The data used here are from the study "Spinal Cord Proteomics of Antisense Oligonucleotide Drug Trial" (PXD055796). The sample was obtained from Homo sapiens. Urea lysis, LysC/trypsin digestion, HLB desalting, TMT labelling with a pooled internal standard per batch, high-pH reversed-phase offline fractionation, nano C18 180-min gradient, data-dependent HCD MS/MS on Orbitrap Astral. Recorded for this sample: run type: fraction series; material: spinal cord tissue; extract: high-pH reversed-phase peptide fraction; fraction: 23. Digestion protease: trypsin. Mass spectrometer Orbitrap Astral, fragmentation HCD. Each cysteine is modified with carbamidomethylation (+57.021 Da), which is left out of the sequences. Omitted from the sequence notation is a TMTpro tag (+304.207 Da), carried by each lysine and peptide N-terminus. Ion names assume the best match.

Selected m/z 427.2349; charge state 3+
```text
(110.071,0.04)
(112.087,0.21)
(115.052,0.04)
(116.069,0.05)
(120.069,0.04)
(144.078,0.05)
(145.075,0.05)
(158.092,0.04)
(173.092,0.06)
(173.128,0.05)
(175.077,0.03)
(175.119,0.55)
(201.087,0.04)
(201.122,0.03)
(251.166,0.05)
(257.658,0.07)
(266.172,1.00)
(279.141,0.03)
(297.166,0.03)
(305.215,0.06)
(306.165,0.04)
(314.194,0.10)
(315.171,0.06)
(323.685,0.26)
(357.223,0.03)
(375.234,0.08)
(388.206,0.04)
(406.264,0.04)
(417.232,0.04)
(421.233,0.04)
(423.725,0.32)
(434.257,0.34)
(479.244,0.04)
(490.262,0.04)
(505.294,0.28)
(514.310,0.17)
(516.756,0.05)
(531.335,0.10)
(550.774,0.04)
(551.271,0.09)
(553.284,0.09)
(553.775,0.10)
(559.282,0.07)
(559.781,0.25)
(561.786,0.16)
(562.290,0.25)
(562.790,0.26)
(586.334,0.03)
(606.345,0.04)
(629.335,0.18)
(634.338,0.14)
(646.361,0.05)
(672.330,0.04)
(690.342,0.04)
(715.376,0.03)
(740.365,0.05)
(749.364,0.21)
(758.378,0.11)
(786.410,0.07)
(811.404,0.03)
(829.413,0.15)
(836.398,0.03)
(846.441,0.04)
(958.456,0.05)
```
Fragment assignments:
| m/z | ion |
|---|---|
| 112.09 | Imm-R-NH3 |
| 158.09 | y1-NH3 |
| 173.09 | internal AE-CO |
| 173.13 | internal SL-CO |
| 175.12 | y1 |
| 201.09 | internal AE |
| 201.12 | internal SL |
| 257.66 | y4-NH3++ |
| 266.17 | y4++ |
| 305.22 | cleaved tag |
| 314.19 | y2-NH3 |
| 315.17 | y5-NH3++ |
| 323.69 | y5++ |
| 357.22 | internal SLR |
| 388.21 | y6++ |
| 406.26 | a1 |
| 421.23 | prec-H2O+++ |
| 423.73 | y7++ |
| 434.26 | b1 |
| 505.29 | b2 |
| 514.31 | y4-NH3 |
| 531.34 | y4 |
| 606.35 | a3 |
| 629.34 | y5-NH3 |
| 634.34 | b3 |
| 646.36 | y5 |
| 749.36 | b4 |
| 758.38 | y6-NH3 |
| 829.41 | y7-NH3 |
| 836.40 | b5 |
| 846.44 | y7 |
Rank 1: EAEDSLRR
P(correct): 99%
Alternatives: nothing close
Mods: only the fixed ones; Chemical formula: C46[13C]7H91N15[15N]2O19; Bond coverage: 6 of 7; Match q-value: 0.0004; Taxon: Homo sapiens; Precursor neutral mass: 1278.683 Da; Residues the ladder does not order: L6-R7